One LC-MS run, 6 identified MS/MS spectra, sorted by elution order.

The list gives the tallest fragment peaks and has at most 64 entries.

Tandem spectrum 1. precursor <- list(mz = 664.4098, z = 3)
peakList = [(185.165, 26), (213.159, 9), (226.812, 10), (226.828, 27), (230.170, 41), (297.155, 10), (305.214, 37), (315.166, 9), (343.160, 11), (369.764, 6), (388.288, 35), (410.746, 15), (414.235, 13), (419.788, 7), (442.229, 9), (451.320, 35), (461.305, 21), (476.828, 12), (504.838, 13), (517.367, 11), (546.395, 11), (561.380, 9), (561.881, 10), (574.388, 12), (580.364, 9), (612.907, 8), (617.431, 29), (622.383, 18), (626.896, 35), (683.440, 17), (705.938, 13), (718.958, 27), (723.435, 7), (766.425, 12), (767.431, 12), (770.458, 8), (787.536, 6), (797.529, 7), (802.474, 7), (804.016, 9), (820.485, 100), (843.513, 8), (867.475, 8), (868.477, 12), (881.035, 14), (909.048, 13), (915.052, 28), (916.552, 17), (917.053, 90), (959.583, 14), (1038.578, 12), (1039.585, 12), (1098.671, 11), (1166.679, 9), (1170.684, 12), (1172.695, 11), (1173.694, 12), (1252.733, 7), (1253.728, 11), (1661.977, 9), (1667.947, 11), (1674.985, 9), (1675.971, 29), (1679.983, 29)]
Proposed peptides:
1. IVGDGIAIK(+304.21)PTGNK(+304.21) (confident, 99%)
PTMs: a TMTpro tag on K9 and a TMTpro tag on K14
Formula: C77[13C]14H157N19[15N]4O25
Mass error: +0.2 ppm
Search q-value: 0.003
Assigned peaks: a2 185.165, b2 213.159, whole tag 305.214, internal GDGI 343.160, y5²⁺ 410.746, a5 414.235, b5 442.229, y1 451.320, internal AIK(+304.21) 617.431, y3 622.383, y6²⁺ 626.896, y7²⁺ 683.440, y8²⁺ 718.958, y4 723.435, y5-H2O 802.474, y10²⁺ 804.016, y5 820.485, y12-H2O²⁺ 881.035

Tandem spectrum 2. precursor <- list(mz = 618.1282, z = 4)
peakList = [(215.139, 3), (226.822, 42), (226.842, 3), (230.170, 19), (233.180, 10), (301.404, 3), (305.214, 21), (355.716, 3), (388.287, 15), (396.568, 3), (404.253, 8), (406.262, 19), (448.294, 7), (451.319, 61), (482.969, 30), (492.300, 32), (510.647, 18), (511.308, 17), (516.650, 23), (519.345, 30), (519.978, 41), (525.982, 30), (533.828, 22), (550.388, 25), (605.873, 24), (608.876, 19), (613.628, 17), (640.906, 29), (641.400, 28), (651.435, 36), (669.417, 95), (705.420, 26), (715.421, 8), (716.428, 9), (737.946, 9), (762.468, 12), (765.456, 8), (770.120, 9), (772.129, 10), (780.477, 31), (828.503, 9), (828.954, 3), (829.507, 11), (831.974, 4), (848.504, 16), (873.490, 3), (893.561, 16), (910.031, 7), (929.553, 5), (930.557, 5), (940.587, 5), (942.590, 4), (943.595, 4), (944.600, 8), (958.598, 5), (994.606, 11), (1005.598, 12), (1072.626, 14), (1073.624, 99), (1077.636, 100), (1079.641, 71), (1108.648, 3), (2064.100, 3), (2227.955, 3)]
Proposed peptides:
1. (+304.21)-TILTDK(+304.21)GHTLETVK(+304.21) with an M+1 precursor (confident, 99%)
PTMs: a TMTpro tag on the N-terminus, a TMTpro tag on K6 and a TMTpro tag on K14
Formula: C92[13C]21H193N21[15N]6O32
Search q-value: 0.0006
Protein: Uncharacterized protein (Bd2223, Q6ML03)
Organism: Bdellovibrio bacteriovorus
Assigned peaks: whole tag 305.214, b1 406.262, y1 451.319, b8³⁺ 492.300, b2 519.345, b9³⁺ 525.982, y2 550.388, b6²⁺ 640.906, y3 651.435, b7²⁺ 669.417, b8²⁺ 737.946, y4-H2O 762.468, y4 780.477, b5 848.504, y5 893.561, y11-H2O²⁺ 910.031, y6 994.606

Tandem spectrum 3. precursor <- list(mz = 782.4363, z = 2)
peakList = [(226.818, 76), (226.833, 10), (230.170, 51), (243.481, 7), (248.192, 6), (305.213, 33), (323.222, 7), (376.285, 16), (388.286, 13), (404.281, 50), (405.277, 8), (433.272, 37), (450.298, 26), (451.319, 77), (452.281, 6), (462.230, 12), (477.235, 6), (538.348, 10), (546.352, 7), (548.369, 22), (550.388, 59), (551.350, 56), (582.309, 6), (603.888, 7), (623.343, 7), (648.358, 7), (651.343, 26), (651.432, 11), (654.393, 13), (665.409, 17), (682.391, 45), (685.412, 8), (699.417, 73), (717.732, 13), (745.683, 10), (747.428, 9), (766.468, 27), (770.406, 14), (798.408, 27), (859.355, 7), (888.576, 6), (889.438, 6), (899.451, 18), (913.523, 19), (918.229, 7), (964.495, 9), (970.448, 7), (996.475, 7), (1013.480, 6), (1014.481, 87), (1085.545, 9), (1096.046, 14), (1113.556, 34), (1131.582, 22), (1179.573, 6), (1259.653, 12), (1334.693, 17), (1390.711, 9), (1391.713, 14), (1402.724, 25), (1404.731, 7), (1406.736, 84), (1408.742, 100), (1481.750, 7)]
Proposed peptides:
1. (+304.21)-QW(+31.99)FTDVK(+304.21) (fairly confident, 90%)
PTMs: a TMTpro tag on the N-terminus, dioxidation on W2 and a TMTpro tag on K7
Formula: C60[13C]14H112N12[15N]4O20
Mass error: -0.6 ppm
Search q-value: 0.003
Assigned peaks: whole tag 305.213, a1 405.277, b1 433.272, y1 451.319, y2 550.388, a2 623.343, b2 651.343, y3 665.409, y4 766.468, a3 770.406, b3 798.408, b4 899.451, y5 913.523, b5-H2O 996.475, b5 1014.481, b6 1113.556, y6 1131.582

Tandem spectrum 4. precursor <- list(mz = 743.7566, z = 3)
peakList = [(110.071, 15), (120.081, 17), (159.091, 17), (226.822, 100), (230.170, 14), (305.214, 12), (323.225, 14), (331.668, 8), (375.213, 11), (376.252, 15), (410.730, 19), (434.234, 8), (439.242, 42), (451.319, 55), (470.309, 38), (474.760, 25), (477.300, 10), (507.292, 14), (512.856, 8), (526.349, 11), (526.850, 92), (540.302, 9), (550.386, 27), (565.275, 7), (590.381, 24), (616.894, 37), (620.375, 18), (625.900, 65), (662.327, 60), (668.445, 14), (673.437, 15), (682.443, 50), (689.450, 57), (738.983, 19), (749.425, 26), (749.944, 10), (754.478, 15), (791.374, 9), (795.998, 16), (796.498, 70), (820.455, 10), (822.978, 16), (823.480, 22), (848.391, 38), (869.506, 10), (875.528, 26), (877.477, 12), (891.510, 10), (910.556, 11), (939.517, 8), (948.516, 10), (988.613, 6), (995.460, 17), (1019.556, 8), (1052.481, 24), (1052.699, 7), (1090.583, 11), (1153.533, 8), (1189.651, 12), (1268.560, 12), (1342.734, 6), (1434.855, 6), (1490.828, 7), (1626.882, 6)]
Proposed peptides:
1. (+304.21)-ATLVWIQNEDGFVK(+304.21) with an M+1 precursor (confident, 98%)
PTMs: a TMTpro tag on the N-terminus and a TMTpro tag on K14
Formula: C91[13C]14H164N20[15N]4O28
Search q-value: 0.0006
Protein: TonB C-terminal domain-containing protein (Bd3504, Q6MHN6)
Organism: Bdellovibrio bacteriovorus
Assigned peaks: imm. F 120.081, imm. W 159.091, whole tag 305.214, b1 376.252, y1 451.319, b2 477.300, y2 550.386, b3 590.381, b4 689.450, y4 754.478, y5 869.506, b5 875.528, b6 988.613, b9-NH3 1342.734

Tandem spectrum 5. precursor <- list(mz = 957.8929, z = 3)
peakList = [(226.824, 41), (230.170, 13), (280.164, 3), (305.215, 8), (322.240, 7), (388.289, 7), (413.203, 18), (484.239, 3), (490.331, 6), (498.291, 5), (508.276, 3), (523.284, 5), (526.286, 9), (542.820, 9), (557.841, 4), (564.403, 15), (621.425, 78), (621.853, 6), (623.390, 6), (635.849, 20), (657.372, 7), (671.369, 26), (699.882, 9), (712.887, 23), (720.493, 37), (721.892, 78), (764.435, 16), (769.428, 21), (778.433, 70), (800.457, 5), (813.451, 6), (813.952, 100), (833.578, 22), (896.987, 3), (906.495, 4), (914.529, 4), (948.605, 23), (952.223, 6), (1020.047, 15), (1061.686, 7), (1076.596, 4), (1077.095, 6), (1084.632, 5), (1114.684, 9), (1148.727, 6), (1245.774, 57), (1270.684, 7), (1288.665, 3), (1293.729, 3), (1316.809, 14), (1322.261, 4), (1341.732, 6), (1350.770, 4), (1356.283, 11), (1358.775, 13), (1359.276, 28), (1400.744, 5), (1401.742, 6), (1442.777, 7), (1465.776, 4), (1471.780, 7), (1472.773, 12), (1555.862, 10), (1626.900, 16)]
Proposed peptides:
1. (+304.21)-W(+31.99)K(+304.21)EGEATLAPSLDLVGK(+304.21)I (fairly confident, 90%)
PTMs: a TMTpro tag on the N-terminus, dioxidation on W1, a TMTpro tag on K2 and a TMTpro tag on K17
Formula: C112[13C]21H218N24[15N]6O38
Mass error: -0.2 ppm
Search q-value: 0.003
Assigned peaks: whole tag 305.215, internal PSLD 413.203, internal GK(+304.21) 490.331, b1 523.284, internal PSLDL 526.286, b3²⁺ 542.820, y2 564.403, y3 621.425, y9²⁺ 623.390, b5²⁺ 635.849, b6²⁺ 671.369, b7-H2O²⁺ 712.887, y4 720.493, b7²⁺ 721.892, b8-H2O²⁺ 769.428, b8²⁺ 778.433, b9²⁺ 813.952, y5 833.578, b11-H2O²⁺ 896.987, y6 948.605, prec-NH3³⁺ 952.223, b13²⁺ 1020.047, y7 1061.686, b14²⁺ 1076.596, b14²⁺ isotope 1077.095, b3 1084.632, y8 1148.727, y9 1245.774, b5 1270.684, y10 1316.809, b6 1341.732, b7 1442.777, b8 1555.862, b9 1626.900

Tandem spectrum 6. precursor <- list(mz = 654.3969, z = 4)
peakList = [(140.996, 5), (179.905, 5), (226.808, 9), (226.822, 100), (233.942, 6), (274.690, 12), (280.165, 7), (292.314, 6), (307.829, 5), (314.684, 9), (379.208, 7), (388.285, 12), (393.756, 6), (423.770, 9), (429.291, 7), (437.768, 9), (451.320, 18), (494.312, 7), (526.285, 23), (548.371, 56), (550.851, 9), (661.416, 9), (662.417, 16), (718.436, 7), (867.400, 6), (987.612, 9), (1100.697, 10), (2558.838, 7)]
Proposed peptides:
1. LK(+304.21)DGVGLLPTVLDVVENPK(+304.21) (fairly confident, 90%)
PTMs: a TMTpro tag on K2 and a TMTpro tag on K19
Formula: C107[13C]14H206N24[15N]4O34
Mass error: -0.7 ppm
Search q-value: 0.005
Assigned peaks: y2²⁺ 274.690, b6²⁺ 437.768, y1 451.320, b7²⁺ 494.312, internal PTVLD 526.285, y2 548.371, b8²⁺ 550.851, b3 661.416, y3 662.417, b4 718.436, b7 987.612, b8 1100.697

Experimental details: Proteins were digested with trypsin. Data were collected on Orbitrap Fusion Lumos.